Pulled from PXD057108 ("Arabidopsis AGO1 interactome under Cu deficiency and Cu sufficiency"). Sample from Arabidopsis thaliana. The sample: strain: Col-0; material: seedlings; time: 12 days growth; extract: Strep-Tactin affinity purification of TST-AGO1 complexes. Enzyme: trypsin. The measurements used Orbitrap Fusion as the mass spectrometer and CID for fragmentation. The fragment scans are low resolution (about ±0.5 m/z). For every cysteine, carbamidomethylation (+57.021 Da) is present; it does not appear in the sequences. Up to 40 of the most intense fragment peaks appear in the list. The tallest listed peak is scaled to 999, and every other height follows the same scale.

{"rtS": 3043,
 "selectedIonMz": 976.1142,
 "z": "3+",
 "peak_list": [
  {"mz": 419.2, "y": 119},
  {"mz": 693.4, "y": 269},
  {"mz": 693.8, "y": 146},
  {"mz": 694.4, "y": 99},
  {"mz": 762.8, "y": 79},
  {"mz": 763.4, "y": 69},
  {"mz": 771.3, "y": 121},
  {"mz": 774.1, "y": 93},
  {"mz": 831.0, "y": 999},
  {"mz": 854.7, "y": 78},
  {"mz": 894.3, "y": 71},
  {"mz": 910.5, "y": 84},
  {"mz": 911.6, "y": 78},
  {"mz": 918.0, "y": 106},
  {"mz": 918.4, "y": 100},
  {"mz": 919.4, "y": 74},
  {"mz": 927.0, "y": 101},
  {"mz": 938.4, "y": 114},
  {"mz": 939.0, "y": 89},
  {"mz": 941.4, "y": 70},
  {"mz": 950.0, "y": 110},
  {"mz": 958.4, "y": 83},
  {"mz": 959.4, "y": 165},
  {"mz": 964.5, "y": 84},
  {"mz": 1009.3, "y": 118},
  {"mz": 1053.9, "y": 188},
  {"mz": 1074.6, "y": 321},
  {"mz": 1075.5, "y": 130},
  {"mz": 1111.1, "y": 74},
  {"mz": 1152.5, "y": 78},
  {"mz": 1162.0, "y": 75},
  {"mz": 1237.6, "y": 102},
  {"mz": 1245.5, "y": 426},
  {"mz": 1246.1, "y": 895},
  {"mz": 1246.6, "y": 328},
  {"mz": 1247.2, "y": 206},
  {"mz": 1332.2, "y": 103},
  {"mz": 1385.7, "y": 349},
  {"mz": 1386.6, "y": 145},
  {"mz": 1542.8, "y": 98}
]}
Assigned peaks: [(959.4, "y9"), (1074.6, "y10"), (1385.7, "y13"), (693.4, "y13++"), (894.3, "y16++"), (1009.3, "y19++"), (910.5, "b8"), (771.3, "b14++"), (927.0, "b17++"), (941.4, "y9-H2O"), (918.0, "b17-H2O++"), (1075.5, "y10 iso1"), (1386.6, "y13 iso1")]
Matches:
1. TYMEVKGTGTANQCPTIDGGSETFSFK	uncertain, 60%
Measured neutral mass: 2925.321 Da